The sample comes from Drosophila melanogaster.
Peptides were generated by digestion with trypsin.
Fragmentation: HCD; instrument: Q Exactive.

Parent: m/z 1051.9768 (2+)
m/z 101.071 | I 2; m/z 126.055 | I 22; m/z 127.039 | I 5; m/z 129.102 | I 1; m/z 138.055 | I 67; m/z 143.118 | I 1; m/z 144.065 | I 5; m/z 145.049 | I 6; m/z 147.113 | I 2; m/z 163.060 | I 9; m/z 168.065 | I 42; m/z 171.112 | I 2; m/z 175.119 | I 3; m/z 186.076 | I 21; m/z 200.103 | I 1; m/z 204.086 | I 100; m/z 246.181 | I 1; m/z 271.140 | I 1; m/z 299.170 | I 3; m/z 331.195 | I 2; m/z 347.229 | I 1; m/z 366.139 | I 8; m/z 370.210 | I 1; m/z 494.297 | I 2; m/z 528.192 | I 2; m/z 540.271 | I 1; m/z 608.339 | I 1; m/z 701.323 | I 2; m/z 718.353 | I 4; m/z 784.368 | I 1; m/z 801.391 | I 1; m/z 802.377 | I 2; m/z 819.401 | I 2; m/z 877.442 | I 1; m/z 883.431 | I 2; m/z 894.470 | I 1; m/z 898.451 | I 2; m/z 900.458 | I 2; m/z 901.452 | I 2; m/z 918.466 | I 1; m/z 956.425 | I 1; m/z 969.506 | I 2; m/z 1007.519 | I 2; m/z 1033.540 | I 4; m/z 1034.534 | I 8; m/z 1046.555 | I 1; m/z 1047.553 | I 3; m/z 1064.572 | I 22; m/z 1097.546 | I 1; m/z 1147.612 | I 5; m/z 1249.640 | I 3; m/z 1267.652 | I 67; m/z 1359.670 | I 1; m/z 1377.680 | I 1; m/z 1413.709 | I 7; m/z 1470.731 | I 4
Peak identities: 101.071 Imm-Q, 129.102 y1-H2O, 138.055 HexNAc fragment, 143.118 a2, 144.065 HexNAc fragment, 147.113 y1, 168.065 HexNAc-2H2O, 171.112 b2, 186.076 HexNAc-H2O, 200.103 internal AQ, 204.086 HexNAc, 246.181 y2, 271.140 internal AQA, 299.170 b3, 347.229 y3, 366.139 HexHexNAc, 370.210 b4, 494.297 y4, 528.192 Hex2HexNAc, 608.339 y5, 701.323 b7-NH3, 718.353 b7, 801.391 b8-H2O, 802.377 b8-NH3, 819.401 b8, 877.442 y8-NH3, 894.470 y8, 900.458 b9-H2O, 918.466 b9, 1064.572 Y0, 1267.652 Y1, 1413.709 Y1+Fuc, 1470.731 Y2
Proposed sequence: VAQASN[+1038.3751]FTVK
Match probability: 90%
Calculated monoisotopic mass: 2101.9413 Da
Error: -1.1 ppm
Matched intensity: 81%
Organism: Drosophila melanogaster
Precursor neutral mass: 2101.939 Da
Residues the ladder does not order: V1-A2